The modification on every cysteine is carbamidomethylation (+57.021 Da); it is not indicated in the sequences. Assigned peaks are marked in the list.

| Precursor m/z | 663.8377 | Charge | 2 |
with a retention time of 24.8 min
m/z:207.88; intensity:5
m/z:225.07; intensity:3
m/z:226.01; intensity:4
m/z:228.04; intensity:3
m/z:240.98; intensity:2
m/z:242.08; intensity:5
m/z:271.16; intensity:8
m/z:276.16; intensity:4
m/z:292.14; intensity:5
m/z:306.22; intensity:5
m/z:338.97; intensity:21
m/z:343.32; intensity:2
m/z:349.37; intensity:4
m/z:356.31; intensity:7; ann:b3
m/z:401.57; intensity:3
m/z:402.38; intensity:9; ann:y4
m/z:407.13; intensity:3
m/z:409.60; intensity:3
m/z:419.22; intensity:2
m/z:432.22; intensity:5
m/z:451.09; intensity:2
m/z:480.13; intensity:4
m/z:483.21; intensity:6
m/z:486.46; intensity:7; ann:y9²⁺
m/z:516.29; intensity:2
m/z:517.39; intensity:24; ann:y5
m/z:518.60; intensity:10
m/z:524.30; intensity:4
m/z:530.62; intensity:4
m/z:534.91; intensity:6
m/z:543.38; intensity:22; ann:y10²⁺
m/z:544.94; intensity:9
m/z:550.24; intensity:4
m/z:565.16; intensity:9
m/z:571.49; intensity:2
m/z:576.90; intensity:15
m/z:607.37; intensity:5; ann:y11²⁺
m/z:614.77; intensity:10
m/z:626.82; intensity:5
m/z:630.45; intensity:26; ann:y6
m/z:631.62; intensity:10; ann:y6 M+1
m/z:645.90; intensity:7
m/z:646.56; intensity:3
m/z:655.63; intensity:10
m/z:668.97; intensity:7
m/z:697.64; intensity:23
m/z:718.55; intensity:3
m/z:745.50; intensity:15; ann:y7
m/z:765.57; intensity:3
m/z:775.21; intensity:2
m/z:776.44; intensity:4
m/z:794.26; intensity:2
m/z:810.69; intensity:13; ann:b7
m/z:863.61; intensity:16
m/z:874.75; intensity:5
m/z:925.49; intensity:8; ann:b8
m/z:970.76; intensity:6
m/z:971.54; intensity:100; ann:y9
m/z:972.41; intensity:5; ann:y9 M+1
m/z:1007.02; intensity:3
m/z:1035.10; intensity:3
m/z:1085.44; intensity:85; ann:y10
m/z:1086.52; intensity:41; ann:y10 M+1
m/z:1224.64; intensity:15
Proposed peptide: LQNPEDIDGGIR
Confidence: 99%
Calculated mass: 1325.6575 Da
Mass error: +2.5 ppm
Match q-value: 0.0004

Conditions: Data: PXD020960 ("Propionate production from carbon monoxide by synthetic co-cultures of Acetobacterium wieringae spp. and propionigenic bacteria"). Species in the dataset: Acetobacterium wieringae and Anaerotignum neopropionicum DSM 3847. Experimental condition: strain: Acetobacterium wieringae strain JM + Anaerotignum neopropionicum DSM 3847; material: cell pellet; treatment: carbon monoxide with 20 mM acetate; medium: basal medium with 1 mM formate, 0.1 g/L yeast extract, 20 mM acetate, CO/N2/CO2 (50:30:20) headspace; time: day 15; extract: SDS lysate, in-gel trypsin digest; fraction: gel slice 4. Digestion was done with trypsin. Instrument used: LTQ Orbitrap. Fragmentation used: CID. Fragment tolerance: 0.5 m/z.